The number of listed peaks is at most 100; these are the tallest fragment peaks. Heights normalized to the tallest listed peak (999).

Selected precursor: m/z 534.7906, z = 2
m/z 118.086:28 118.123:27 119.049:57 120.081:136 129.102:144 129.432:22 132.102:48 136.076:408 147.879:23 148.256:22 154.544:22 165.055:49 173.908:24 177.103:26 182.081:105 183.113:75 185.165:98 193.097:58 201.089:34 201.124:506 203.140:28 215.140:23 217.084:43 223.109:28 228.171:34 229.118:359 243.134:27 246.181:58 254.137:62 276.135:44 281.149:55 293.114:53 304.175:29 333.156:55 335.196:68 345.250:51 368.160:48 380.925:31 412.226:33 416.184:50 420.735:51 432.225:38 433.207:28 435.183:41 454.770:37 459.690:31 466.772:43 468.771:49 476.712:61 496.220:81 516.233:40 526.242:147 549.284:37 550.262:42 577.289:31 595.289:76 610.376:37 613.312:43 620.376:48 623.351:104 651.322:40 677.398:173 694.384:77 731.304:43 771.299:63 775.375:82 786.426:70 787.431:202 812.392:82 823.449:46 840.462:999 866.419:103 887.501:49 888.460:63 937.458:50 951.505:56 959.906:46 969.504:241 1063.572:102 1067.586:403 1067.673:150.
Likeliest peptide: VEYGFQVKV, firm, 99%
Modified residues: none
Formula: C51H77N11O14
Explained intensity: 47%
Cleavages seen: 7 of 8
Precursor neutral mass: 1067.567 Da
Stretches of unproven order: F5-Q6
Ions assigned: 118.086 -> y1, 120.081 -> immonium F, 136.076 -> immonium Y, 201.124 -> a2, 228.171 -> y2-H2O, 229.118 -> b2, 246.181 -> y2, 276.135 -> FQ internal, 293.114 -> EY internal, 333.156 -> GFQ internal, 345.250 -> y3, 368.160 -> YGF internal, 412.226 -> y7-NH3^2, 420.735 -> y7^2, 432.225 -> GFQV internal, 496.220 -> YGFQ internal, 620.376 -> y5, 677.398 -> y6, 840.462 -> y7, 969.504 -> y8

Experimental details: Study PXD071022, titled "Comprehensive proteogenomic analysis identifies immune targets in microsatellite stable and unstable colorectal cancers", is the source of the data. Derived from Homo sapiens. The sample: material: primary tumor tissue (large intestine); clinical group: mucinous adenocarcinoma; extract: HLA class I peptides (W6/32 immunoprecipitation). The peptides were not produced by a protease digestion step. Data were collected on Orbitrap Ascend.